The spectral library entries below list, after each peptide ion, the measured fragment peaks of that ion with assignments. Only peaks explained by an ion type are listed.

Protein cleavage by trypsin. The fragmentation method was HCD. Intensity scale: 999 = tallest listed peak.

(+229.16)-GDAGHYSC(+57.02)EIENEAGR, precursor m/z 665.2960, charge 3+
110.0704	999	immonium H
112.0861	32	immonium R-17
133.0419	48	immonium C(cam)
136.0746	361	immonium Y
158.0912	72	y1-17
175.1176	119	y1
215.1125	37	y2-17
230.1688	21	tag ion
232.1392	37	y2
243.1324	22	int(EI)
244.0914	51	int(EN)
248.0685	33	int(SC(+57.02))
262.0836	18	int(C(+57.02)E-28)
286.1489	26	y3-17
290.0788	57	int(C(+57.02)E)
301.1274	21	int(HY)
303.1755	100	y3
315.1276	18	int(NEA)
334.1695	349	b5^2
377.1102	48	int(SC(+57.02)E)
402.2164	204	b2
403.1616	19	int(C(+57.02)EI)
415.7006	65	b6^2
432.2167	41	y4
445.2573	27	a3
450.2117	59	b7-18^2
459.2162	92	b7^2
473.2525	146	b3
502.2787	94	a4
529.2327	53	y5-17
530.2732	930	b4
539.2311	34	b8^2
546.2590	136	y5
603.7519	44	b9^2
639.3365	192	a5
657.2884	24	y6-18
658.2761	18	y6-17
667.3308	259	b5
675.3006	157	y6
788.3829	151	y7
802.3990	21	a6
830.3934	20	b6
899.4115	30	b7-18
917.4233	106	b7
1077.4548	108	b8
1146.4751	29	y10-18
1164.4856	220	y10
1327.5500	80	y11
How sure: 99%

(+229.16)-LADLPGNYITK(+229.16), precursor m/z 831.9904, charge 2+
136.0746	661	immonium Y
230.1689	999	tag ion
315.2571	132	a1
343.2520	201	b1
376.2733	353	y1
414.2892	106	b2
477.3200	172	y2
529.3146	831	b3
642.3975	204	b4
1021.5841	217	y7
1134.6649	99	y8
How sure: 99%

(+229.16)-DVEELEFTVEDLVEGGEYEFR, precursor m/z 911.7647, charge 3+
120.0799	509	immonium F
136.0748	123	immonium Y
158.0915	71	y1-17
173.1272	105	int(TV-28)
175.1177	162	y1
187.0700	36	int(EG)
201.1221	124	int(TV)
229.1170	92	int(VE)
230.1687	127	tag ion
231.1113	132	int(FT-18)
243.1327	55	int(EL)
244.0909	37	int(EGG)
245.0755	54	int(ED)
249.1217	78	int(FT)
259.1065	59	int(EF-18)
277.1167	33	int(EF)
293.1116	67	int(EY)
305.1586	69	y2-17
322.1853	214	y2
344.1425	50	int(VED)
345.1939	51	b1
444.2621	41	b2
451.2264	33	y3
573.3026	134	b3
614.2888	104	y4
674.3499	61	a4
702.3458	692	b4
787.4356	51	a5
797.4163	32	b5-18
800.3503	99	y6
815.4280	501	b5
857.3723	417	y7
926.4642	34	b6-18
944.4699	999	b6
968.4058	81	y8-18
986.4137	360	y8
1063.5446	45	a7
1085.4812	285	y9
1091.5376	202	b7
1174.5743	279	b8-18
1192.5769	95	b8
1198.5649	85	y10
1273.6448	42	b9-18
1313.5865	92	y11
1424.6306	36	y12-18
1442.6322	72	y12
1535.7225	70	b11
1541.7062	33	y13
How sure: 99%

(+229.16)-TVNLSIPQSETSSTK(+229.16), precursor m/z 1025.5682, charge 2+
198.1222	17	int(PQ-28)
214.1172	19	int(VN)
226.1171	78	int(PQ)
230.1685	524	tag ion
303.2209	103	a1
313.1485	35	int(PQS)
331.2154	318	b1
376.2730	209	y1
402.2887	95	a2
412.2729	33	b2-18
430.2832	225	b2
442.1903	36	int(PQSE)
477.3201	144	y2
516.3307	71	a3
543.2372	19	int(PQSET)
544.3246	519	b3
564.3514	158	y3
597.3111	22	y9^2
629.4140	200	a4
651.3829	169	y4
657.4082	418	b4
716.4456	129	a5
726.4292	330	b5-18
744.4381	999	b5
752.4294	191	y5
829.5283	149	a6
839.5123	191	b6-18
857.5228	279	b6
881.4706	68	y6
950.4921	19	y7-18
968.5025	157	y7
1017.0606	50	precursor-17^2
1079.5372	24	y8-17
1096.5596	42	y8
1175.6017	69	y9-18
1193.6108	682	y9
1306.6942	43	y10
1393.7256	51	y11
How sure: 99%

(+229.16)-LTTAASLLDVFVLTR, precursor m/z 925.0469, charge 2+
120.0798	378	immonium F
175.1175	363	y1
230.1687	999	tag ion
315.2570	252	a1
343.2517	288	b1
444.2987	187	b2
545.3472	167	b3
616.3814	216	b4
635.3760	138	y5
687.4185	253	b5
734.4493	872	y6
756.4399	202	b6-18
774.4483	297	b6
869.5225	81	b7-18
887.5328	192	b7
962.5676	87	y8
1115.6422	404	b9
1162.6742	205	y10
1214.7097	132	b10
1233.7141	175	y11
1304.7496	212	y12
1361.7776	116	b11
1405.7904	193	y13
1506.8417	454	y14
How sure: 99%